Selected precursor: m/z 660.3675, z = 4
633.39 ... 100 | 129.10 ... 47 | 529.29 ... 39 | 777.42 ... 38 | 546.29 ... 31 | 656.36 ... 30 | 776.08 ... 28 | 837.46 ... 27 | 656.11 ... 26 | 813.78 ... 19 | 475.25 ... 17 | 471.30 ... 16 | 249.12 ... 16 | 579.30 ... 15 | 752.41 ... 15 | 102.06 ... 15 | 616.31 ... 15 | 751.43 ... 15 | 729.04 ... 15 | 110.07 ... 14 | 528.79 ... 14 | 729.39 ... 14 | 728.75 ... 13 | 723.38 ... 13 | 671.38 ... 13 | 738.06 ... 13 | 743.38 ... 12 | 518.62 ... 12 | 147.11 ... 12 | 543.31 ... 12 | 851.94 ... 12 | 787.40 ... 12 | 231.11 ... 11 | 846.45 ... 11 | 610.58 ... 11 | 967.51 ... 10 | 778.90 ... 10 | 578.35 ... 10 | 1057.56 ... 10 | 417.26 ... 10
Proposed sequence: KAIAAHLKDHPDADVDELIRAALR
Confidence in the match: high
Formula: C115H192N36O35
Monoisotopic mass: 2637.4351 Da
Matched intensity: 38%
From protein: Holliday junction branch migration complex subunit RuvA (ruvA, B2UKW6)
Position in protein: 194-217
Measured neutral mass: 2637.441 Da
Residues the ladder does not order: A5-L7, K8-H10, P11-D12, A13-D14, V15-D16, E17-R24
Peak annotations:
633.39 ... 100 ? | 129.10 ... 47 ? | 529.29 ... 39 ? | 777.42 ... 38 y14²⁺ | 546.29 ... 31 ? | 656.36 ... 30 p-NH3⁴⁺ M+1 | 776.08 ... 28 y21³⁺ | 837.46 ... 27 y23³⁺ | 656.11 ... 26 p-NH3⁴⁺ | 813.78 ... 19 y22³⁺ | 475.25 ... 17 ? | 471.30 ... 16 y8²⁺ | 249.12 ... 16 ? | 579.30 ... 15 ? | 752.41 ... 15 y20³⁺ | 102.06 ... 15 Imm-E | 616.31 ... 15 ? | 751.43 ... 15 ? | 729.04 ... 15 ? | 110.07 ... 14 Imm-H | 528.79 ... 14 ? | 729.39 ... 14 ? | 728.75 ... 13 ? | 723.38 ... 13 ? | 671.38 ... 13 y12²⁺ | 738.06 ... 13 ? | 743.38 ... 12 ? | 518.62 ... 12 y14³⁺ | 147.11 ... 12 ? | 543.31 ... 12 b10²⁺ | 851.94 ... 12 ? | 787.40 ... 12 ? | 231.11 ... 11 ? | 846.45 ... 11 ? | 610.58 ... 11 y22⁴⁺ | 967.51 ... 10 y17²⁺ | 778.90 ... 10 ? | 578.35 ... 10 y10²⁺ | 1057.56 ... 10 ? | 417.26 ... 10 ?

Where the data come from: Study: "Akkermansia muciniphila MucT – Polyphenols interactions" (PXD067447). The sample is from Akkermansia muciniphila ATCC BAA-835. Sample conditions: strain: MucT (ATCC BAA-835); material: cells; medium: basal medium; treatment: vehicle control; time: 12 h. For digestion, trypsin was used. Acquired on Orbitrap Exploris 480 with HCD.